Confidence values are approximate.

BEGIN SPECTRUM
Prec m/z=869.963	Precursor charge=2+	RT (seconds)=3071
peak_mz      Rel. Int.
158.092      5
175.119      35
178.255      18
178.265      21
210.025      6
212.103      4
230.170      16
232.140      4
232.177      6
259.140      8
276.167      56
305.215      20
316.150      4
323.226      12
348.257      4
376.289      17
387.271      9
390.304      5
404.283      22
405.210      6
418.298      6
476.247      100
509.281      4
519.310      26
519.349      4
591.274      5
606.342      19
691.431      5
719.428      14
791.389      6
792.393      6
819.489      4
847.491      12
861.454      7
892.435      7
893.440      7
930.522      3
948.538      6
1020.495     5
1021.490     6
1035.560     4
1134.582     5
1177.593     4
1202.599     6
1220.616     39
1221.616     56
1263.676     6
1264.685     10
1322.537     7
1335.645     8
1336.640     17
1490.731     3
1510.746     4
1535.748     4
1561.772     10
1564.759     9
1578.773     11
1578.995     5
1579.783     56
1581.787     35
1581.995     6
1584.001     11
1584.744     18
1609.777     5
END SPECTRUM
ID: (+304.21)-VDSLQTSLDAETR (very high)
Modifications: a TMTpro tag on the N-terminus
Chemical formula: C66[13C]7H124N18[15N]2O28
Calculated mass: 1737.9069 Da
Cleavages seen: 12 of 12
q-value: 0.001
Measured neutral mass: 1737.911 Da
Specificity: one end was not made by the enzyme
Peak identities: 158.09: y1-NH3, 175.12: y1, 259.14: y2-NH3, 276.17: y2, 305.22: cleaved tag, 316.15: internal-DSL, 376.29: a1, 404.28: b1, 405.21: y3, 476.25: y4, 519.31: b2, 591.27: y5, 606.34: b3, 691.43: a4, 719.43: b4, 791.39: y7, 819.49: a5, 847.49: b5, 861.45: p-NH3^2, 892.44: y8, 893.44: y8 M+1, 930.52: b6-H2O, 948.54: b6, 1020.50: y9, 1021.49: y9 M+1, 1035.56: b7, 1202.60: y11-H2O, 1220.62: y11, 1221.62: y11 M+1, 1263.68: b9, 1335.65: y12

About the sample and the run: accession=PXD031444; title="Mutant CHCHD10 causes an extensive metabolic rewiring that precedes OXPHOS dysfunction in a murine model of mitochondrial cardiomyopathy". The analysed material came from Mus musculus. Conditions of this sample: material: heart. Digest: trypsin. Spectra from Orbitrap Fusion Lumos, fragmentation method HCD.